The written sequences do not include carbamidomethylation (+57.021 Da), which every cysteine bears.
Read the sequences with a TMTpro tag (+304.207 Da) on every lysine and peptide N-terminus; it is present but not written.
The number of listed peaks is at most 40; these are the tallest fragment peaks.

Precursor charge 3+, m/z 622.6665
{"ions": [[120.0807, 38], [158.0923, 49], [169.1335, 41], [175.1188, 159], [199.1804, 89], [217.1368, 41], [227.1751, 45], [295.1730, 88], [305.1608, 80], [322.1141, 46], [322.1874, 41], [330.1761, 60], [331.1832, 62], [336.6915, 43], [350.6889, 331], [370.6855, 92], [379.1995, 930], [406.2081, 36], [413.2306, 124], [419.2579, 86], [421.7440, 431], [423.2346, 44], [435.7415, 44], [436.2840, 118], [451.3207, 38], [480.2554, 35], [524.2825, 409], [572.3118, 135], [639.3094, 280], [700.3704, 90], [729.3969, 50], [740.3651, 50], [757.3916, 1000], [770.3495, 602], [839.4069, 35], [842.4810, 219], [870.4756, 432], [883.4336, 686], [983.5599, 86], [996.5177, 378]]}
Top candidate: NH(+15.99)QGLLLMDTTFR
Estimated confidence: fairly high
Formula: C75[13C]7H133N21[15N]2O24S; Theoretical neutral mass: 1864.9790 Da; Precursor mass error: -0.7 ppm; Share of listed intensity explained: 85%; Residues whose order the peaks leave open: none
Labelled peaks:
mz,ion
120.08,Imm-F
158.09,y1-NH3
175.12,y1
199.18,LL-CO internal
227.18,LL internal
305.16,y2-NH3
322.19,y2
350.69,b3 2+
370.69,b4-NH3 2+
379.20,b4 2+
406.21,y3-NH3
419.26,b1
423.23,y3
435.74,b5 2+
524.28,y4
572.31,b2
639.31,y5
700.37,b3
729.40,a4
740.37,b4-NH3
757.39,b4
770.35,y6
842.48,a5
870.48,b5
883.43,y7
983.56,b6
996.52,y8

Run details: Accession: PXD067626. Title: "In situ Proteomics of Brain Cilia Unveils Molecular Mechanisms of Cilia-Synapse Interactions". The analysed material came from Mus musculus. Protein cleavage by trypsin. How were the ions fragmented? By HCD.